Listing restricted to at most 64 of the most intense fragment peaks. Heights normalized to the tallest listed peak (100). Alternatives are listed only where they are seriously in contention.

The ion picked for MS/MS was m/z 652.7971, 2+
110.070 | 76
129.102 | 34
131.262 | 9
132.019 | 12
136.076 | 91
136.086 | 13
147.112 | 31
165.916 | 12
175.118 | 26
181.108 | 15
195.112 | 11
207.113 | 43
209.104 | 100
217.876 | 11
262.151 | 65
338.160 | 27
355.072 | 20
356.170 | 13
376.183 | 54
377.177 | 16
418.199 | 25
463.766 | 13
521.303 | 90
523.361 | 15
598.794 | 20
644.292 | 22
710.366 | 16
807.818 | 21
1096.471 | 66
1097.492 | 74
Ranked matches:
1. HAFETQVDDSR (confidence 99%)
Modified residues: none
Formula: C54H81N17O21
Calculated monoisotopic mass: 1303.5793 Da
Error: +0.3 ppm
Residues whose order the peaks leave open: H1-A2, E4-D8
Matched peaks:
- 175.118: y1 +R
- 262.151: y2 +S
- 377.177: y3 +D
- 1096.471: y9
- 209.104: b2 +HA
- 356.170: b3 +F
- 338.160: b3-H2O
- 181.108: a2
- 644.292: precursor-NH3²⁺
- 110.070: immonium H

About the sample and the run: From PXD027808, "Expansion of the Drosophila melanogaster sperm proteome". The sample was sourced from Drosophila melanogaster. Proteomic analysis of sperm isolated from seminal vesicles of Drosophila melanogaster males to expand the sperm proteome. Sperm came from 7-day-old virgin and mated males, about 300 males pooled per replicate, with two biological replicates per condition planned. Sample details: strain: w1118; material: sperm from seminal vesicles; time: 7 days old; medium: cornmeal medium. The protease used was trypsin. The mass spectrometer used for acquisition was Q Exactive.